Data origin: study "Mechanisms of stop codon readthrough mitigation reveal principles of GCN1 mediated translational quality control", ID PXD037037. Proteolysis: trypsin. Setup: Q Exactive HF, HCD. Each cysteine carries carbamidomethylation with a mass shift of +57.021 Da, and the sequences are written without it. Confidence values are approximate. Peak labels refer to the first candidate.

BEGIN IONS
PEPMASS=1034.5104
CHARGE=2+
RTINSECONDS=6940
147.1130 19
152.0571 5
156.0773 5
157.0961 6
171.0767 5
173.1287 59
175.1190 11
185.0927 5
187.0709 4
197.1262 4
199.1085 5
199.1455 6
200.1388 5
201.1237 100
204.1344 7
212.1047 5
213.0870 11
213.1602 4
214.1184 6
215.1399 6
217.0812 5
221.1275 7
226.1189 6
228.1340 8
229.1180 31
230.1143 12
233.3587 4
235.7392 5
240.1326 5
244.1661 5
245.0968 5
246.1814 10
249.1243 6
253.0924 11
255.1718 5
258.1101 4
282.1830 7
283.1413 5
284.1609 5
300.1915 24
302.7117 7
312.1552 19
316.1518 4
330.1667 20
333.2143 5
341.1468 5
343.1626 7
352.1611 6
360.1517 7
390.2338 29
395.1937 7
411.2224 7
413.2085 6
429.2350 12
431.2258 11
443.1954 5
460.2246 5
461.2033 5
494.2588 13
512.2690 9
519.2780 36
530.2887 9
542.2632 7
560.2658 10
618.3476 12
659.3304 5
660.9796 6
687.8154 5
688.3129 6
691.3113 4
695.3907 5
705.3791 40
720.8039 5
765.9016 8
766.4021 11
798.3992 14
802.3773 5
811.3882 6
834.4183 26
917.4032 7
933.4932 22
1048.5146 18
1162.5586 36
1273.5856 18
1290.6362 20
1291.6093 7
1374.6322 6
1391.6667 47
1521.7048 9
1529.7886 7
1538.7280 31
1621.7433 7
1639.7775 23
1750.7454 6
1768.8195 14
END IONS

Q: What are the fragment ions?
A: 147.1130 [y1] | 246.1814 [y2] | 333.2143 [y3] | 390.2338 [y4] | 519.2780 [y5] | 618.3476 [y6] | 705.3791 [y7] | 834.4183 [y8] | 933.4932 [y9] | 1048.5146 [y10] | 1162.5586 [y11] | 1391.6667 [y13] | 1538.7280 [y14] | 1639.7775 [y15] | 1768.8195 [y16] | 201.1237 [b2] | 300.1915 [b3] | 429.2350 [b4] | 530.2887 [b5] | 1273.5856 [y12-17] | 1374.6322 [y13-17] | 687.8154 [y13-17(2+)] | 1521.7048 [y14-17] | 811.3882 [y15-18(2+)] | 282.1830 [b3-18] | 411.2224 [b4-18] | 512.2690 [b5-18] | 173.1287 [a2] | 187.0709 [int EG] | 199.1455 [int VV] | 212.1047 [int TQ-18] | 217.0812 [int ES] | 221.1275 [int TF-28] | 229.1180 [int VE] | 230.1143 [int TQ] | 249.1243 [int TF] | 312.1552 [int VET-18] | 316.1518 [int VES] | 330.1667 [int VET] | 688.3129 [y13-17(2+) iso1]

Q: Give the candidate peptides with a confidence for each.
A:
#1 TVVETFTQNDVESVEGSVK (99%)

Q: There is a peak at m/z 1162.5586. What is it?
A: m/z 1162.5586 = y11; the last 11 residues (NDVESVEGSVK), charge 1+.

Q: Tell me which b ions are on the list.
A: b2, b3, b4 and b5.